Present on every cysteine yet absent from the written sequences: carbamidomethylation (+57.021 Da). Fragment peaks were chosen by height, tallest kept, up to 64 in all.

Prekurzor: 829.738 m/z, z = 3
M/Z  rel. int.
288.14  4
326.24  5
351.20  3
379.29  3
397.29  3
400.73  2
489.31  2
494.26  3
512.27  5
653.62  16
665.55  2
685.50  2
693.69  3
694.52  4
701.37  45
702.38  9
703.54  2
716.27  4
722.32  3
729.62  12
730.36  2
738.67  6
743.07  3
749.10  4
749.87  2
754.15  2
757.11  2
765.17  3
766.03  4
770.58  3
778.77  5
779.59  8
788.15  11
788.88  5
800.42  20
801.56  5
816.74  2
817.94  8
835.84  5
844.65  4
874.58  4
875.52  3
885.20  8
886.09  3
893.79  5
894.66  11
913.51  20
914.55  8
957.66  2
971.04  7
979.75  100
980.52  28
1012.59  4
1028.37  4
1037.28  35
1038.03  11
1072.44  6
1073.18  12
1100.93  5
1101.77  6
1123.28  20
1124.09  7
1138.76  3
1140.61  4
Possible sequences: unknown

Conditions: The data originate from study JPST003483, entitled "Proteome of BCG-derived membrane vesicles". The specimen is from Mycobacterium tuberculosis variant bovis BCG. Sample details: strain: BCG; material: membrane vesicles; extract: SDS-PAGE in-gel tryptic digest. Digestion was done with trypsin. Mass spectrometer: LTQ Orbitrap Velos Pro. Expect fragment mass errors of up to 0.5 m/z.